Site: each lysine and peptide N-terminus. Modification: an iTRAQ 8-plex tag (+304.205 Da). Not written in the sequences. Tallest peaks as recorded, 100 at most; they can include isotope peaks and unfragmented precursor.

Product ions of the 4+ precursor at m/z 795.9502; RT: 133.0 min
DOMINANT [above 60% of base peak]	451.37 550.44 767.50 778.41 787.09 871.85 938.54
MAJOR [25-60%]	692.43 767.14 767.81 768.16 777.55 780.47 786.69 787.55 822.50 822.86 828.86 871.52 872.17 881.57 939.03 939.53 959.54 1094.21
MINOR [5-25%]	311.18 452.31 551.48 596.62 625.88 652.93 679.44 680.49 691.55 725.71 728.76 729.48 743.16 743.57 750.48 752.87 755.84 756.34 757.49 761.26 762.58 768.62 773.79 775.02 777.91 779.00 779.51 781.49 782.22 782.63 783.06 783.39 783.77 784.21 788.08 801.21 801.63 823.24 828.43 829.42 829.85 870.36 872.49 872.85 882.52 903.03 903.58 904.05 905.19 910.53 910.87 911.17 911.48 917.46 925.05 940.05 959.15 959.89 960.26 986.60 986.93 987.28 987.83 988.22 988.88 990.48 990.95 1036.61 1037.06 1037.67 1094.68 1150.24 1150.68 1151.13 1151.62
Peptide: VETGILRPGMVVTFAPVN[+0.9840]ITTEVK
ID confidence: speculative
Competing matches: VETGILRPGMVVTFAPVNITTEVK selected as M+1 [speculative]; VETGILR[+0.9840]PGMVVTFAPVNITTEVK [speculative]
Observed mass: 3179.772 Da
Fragment matches under the best match:
- y_1, 451.37
- y_1 isotope, 452.31
- y_2, 550.44
- y_2 isotope, 551.48
- y_3, 679.44
- y_3 isotope, 680.49
- b_4, 691.55
- y_4, 780.47
- y_4 isotope, 781.49
- y_5, 881.57
- y_5 isotope, 882.52
- b_14²⁺ or y_14-H2O²⁺, 903.03
- b_6, 917.46
- b_15²⁺, 938.54
- b_16²⁺, 987.28
- b_17²⁺, 1036.61
- b_18²⁺, 1094.21
- b_19²⁺, 1150.68

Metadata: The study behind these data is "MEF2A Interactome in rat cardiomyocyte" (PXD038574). Sample origin: Rattus norvegicus. Sample details: strain: Sprague Dawley; material: primary neonatal cardiomyocytes; treatment: anti-Flag immunoprecipitation; medium: DMEM/F12 with 10% fetal bovine serum; mixed conditions: 3 Flag-MEF2A transfected and 3 non-transfected control IPs. The enzyme used for digestion was trypsin. The instrument was Orbitrap Fusion, and the fragmentation method was CID. Expect fragment mass errors of up to 0.5 m/z.